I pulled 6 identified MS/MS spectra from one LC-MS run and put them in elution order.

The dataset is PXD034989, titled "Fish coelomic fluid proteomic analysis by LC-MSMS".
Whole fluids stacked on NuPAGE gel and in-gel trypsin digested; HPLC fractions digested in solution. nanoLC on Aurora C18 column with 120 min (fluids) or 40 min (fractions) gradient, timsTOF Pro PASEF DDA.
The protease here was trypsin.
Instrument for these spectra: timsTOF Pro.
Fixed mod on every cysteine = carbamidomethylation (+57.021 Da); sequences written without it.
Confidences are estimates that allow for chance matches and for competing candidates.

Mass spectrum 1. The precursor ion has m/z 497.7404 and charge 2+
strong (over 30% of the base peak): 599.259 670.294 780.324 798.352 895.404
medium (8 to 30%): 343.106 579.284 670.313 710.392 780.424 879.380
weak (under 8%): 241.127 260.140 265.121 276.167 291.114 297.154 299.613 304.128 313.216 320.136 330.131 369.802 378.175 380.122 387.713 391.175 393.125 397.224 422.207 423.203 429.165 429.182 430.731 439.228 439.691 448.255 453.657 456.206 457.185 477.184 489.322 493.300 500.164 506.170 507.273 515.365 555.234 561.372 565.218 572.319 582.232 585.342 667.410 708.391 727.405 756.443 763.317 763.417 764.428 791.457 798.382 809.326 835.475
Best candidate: VPQACYTR (very high)
Assignments: {"y(2)": 276.17, "PQA internal": 297.15, "y(3)": 439.23, "y(7)-NH3^2+": 439.69, "PQAC internal": 457.19, "y(4)-NH3": 582.23, "y(4)": 599.26, "y(5)": 670.29, "y(6)": 798.35, "y(7)": 895.40}

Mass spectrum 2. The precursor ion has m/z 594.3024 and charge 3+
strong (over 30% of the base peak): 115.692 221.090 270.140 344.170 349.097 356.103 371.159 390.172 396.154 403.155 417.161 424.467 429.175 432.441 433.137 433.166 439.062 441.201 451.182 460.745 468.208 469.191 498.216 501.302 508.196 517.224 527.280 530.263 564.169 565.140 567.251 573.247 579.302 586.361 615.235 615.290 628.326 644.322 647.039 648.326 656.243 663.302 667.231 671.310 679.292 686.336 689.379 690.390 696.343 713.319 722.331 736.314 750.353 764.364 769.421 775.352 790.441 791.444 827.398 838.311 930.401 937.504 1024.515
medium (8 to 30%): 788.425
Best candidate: AKEEDLASFTEADVKK (high)
Assignments: {"b(4)-NH3": 441.20, "y(8)-NH3^2+": 460.75, "b(5)": 573.25, "b(6)": 686.34, "y(6)": 689.38, "y(7)": 790.44, "y(8)": 937.50, "y(9)": 1024.52}

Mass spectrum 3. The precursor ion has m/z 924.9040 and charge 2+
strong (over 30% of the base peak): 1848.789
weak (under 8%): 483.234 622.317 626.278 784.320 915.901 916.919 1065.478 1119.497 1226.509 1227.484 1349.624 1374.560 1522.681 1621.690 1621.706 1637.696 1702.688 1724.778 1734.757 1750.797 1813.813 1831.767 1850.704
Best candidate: NPDGDREPWCFVNDK (high)
Assignments: {"y(5)": 622.32, "b(7)": 784.32, "precursor-H2O^2+": 915.90, "y(8)": 1065.48, "b(10)": 1227.48, "b(11)": 1374.56, "y(12)": 1522.68, "y(13)": 1637.70, "b(14)": 1702.69, "y(14)": 1734.76, "precursor": 1848.79}

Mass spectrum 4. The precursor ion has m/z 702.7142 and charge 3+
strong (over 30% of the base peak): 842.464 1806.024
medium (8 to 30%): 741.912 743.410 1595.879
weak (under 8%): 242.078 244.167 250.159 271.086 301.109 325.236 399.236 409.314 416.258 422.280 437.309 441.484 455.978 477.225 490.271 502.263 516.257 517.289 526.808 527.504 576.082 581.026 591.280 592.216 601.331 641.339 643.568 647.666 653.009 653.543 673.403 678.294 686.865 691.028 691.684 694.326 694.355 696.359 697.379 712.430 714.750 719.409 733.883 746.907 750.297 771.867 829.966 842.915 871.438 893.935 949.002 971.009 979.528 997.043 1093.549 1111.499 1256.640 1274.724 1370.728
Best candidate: NGEPLIILYNHPLTDAGIR (high)
Assignments: {"b(3)": 301.11, "y(4)-NH3": 399.24, "y(4)": 416.26, "PLII internal": 437.31, "y(9)^2+": 490.27, "b(7)-H2O": 719.41, "y(13)^2+": 741.91, "y(8)": 842.46, "y(9)": 979.53, "y(11)": 1256.64, "y(14)": 1595.88, "y(16)": 1806.02}

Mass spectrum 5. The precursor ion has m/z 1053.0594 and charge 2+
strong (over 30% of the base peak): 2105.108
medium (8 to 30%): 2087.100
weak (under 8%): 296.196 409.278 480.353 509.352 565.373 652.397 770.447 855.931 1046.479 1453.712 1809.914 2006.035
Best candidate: VPVVLGSPDDVQEYISIFK (high); VPVVLGSPEDVQEYVAIYK (very low)
Assignments (top candidate): {"b(3)": 296.20, "b(6)": 565.37, "b(7)": 652.40, "y(6)": 770.45, "y(15)^2+": 855.93, "y(12)": 1453.71, "y(16)": 1809.91, "y(18)": 2006.04, "precursor": 2105.11}

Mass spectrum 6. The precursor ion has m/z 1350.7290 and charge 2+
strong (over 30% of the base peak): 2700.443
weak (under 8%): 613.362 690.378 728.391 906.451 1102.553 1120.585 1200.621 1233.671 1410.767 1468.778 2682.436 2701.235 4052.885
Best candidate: LLSGFTADTTLLGPLPDLFDPIVER (high)
Assignments: {"y(5)": 613.36, "b(7)": 690.38, "y(6)": 728.39, "b(9)": 906.45, "b(11)": 1120.59, "y(10)": 1200.62, "b(12)": 1233.67, "y(12)": 1410.77, "precursor": 2700.44}